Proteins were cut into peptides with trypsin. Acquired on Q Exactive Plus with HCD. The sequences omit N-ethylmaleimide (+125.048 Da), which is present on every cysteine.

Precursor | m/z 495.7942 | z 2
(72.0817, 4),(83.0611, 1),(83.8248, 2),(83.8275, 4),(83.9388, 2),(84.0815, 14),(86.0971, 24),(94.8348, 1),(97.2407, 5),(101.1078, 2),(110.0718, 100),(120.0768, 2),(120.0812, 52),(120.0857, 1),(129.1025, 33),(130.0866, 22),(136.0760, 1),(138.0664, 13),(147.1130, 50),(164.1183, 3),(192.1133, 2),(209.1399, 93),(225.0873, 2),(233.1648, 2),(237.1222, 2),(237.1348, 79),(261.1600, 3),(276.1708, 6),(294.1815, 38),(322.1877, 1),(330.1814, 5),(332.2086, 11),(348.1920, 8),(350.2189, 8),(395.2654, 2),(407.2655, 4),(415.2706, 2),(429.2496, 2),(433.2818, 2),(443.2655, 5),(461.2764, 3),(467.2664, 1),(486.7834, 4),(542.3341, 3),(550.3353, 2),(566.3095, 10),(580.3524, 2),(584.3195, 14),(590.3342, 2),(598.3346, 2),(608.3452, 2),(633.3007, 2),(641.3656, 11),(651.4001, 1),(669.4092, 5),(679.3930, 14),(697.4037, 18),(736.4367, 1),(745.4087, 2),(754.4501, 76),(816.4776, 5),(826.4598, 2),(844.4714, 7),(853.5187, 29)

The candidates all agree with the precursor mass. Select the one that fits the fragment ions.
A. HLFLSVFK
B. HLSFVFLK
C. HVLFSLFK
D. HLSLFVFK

The answer is C, HVLFSLFK. Compare the matched b and y ions: 6 for A, 5 for B, 11 for C and 6 for D.

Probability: 99%
Marked peaks:
ion	m/z
imm(V)	72.0817
imm(K-NH3)	84.0815
imm(L/I)	86.0971
imm(K)	101.1078
imm(H)	110.0718
imm(F)	120.0812
y1-H2O	129.1025
y1-NH3	130.0866
y1	147.1130
a2	209.1399
internal LF-CO	233.1648
b2	237.1348
internal LF	261.1600
y2-H2O	276.1708
y2	294.1815
internal LFS-H2O	330.1814
b3-H2O	332.2086
internal LFS	348.1920
b3	350.2189
y3	407.2655
internal LFSL	461.2764
precursor-H2O^2+	486.7834
b5-H2O	566.3095
b5	584.3195
y5	641.3656
a6	669.4092
b6-H2O	679.3930
b6	697.4037
y6-H2O	736.4367
y6	754.4501
a7	816.4776
b7-H2O	826.4598
b7	844.4714
y7	853.5187